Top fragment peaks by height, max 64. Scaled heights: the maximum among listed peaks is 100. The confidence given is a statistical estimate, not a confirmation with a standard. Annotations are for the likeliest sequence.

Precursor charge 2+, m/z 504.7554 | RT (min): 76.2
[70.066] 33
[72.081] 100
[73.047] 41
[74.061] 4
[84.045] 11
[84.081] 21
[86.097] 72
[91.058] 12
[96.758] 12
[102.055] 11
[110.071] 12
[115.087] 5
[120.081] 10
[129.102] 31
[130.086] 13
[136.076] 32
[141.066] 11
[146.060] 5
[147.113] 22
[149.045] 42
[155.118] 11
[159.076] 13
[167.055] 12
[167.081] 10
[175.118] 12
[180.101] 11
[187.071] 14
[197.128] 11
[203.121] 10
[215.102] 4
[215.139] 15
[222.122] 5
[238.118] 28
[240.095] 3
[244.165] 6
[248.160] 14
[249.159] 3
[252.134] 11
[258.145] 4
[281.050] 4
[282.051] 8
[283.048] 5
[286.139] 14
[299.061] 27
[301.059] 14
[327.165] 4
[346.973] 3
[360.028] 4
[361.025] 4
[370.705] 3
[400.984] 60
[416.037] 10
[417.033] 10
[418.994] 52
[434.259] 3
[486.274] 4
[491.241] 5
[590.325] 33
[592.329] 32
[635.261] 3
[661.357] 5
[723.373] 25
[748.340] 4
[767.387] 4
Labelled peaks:
72.081,V immonium
592.329,y6
129.102,y1-H2O
723.373,y7
147.113,y1
84.081,K-NH3 immonium
187.071,b2
248.160,y2
286.139,b3
130.086,y1-NH3
159.076,a2
74.061,T immonium
258.145,a3
434.259,y4
Best candidate: ADVMSASVTK
Est. probability: 99%
Other possibilities: none in contention
Modifications: none | Chemical formula: C41H73N11O16S | Share of listed intensity explained: 30% | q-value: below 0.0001 | Observed mass: 1007.496 Da | Residues the ladder does not order: A1-D2, S5-A6, S7-V8

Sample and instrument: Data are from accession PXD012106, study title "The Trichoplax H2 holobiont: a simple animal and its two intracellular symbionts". The material is from Trichoplax sp. H2. Conditions of this sample: material: whole animals. Proteins were subjected to digestion with trypsin. Spectra were acquired by HCD fragmentation; the instrument was Q Exactive.